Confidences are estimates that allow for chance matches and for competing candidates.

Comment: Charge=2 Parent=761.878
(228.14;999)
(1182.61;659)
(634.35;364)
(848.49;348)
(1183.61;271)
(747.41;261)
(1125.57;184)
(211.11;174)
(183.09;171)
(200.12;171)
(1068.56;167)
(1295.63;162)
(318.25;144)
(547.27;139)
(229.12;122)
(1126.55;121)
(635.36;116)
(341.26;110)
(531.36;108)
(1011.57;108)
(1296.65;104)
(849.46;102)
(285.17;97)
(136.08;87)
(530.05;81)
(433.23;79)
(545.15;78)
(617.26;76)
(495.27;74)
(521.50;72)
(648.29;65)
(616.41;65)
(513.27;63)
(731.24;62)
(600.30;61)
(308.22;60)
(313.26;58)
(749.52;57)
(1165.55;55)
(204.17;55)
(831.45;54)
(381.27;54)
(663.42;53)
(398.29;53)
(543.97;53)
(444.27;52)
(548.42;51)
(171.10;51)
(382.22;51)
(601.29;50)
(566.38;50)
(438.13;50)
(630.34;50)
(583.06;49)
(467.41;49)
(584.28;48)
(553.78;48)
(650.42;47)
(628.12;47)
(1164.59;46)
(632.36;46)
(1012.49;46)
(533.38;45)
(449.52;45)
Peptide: LNLGGGYTLSNDNGK
Estimated probability: 99%
Also possible: -
Calculated monoisotopic mass: 1521.7423 Da | Matched intensity: 75% | Cleavages seen: 12 of 14 | Precursor neutral mass: 1521.741 Da
Labelled peaks:
| m/z | ion |
|---|---|
| 136.08 | immonium Y |
| 200.12 | a2 |
| 204.17 | y2 |
| 211.11 | b2-NH3 |
| 228.14 | b2 |
| 313.26 | a3 |
| 318.25 | y3 |
| 341.26 | b3 |
| 381.27 | b4-NH3 |
| 398.29 | b4 |
| 433.23 | y4 |
| 495.27 | b6-NH3 |
| 547.27 | y5 |
| 548.42 | y5 iso1 |
| 616.41 | y6-H2O |
| 617.26 | y6-NH3 |
| 634.35 | y6 |
| 635.36 | y6 iso1 |
| 648.29 | y13++ |
| 747.41 | y7 |
| 831.45 | y8-NH3 |
| 848.49 | y8 |
| 849.46 | y8 iso1 |
| 1011.57 | y9 |
| 1012.49 | y9 iso1 |
| 1068.56 | y10 |
| 1125.57 | y11 |
| 1126.55 | y11 iso1 |
| 1164.59 | y12-H2O |
| 1165.55 | y12-NH3 |
| 1182.61 | y12 |
| 1183.61 | y12 iso1 |
| 1295.63 | y13 |
| 1296.65 | y13 iso1 |

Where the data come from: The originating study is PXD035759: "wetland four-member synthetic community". The protein sample was treated with trypsin for digestion. Acquisition: HCD on LTQ Orbitrap Elite. MS2 resolution: low (0.5 m/z tolerance).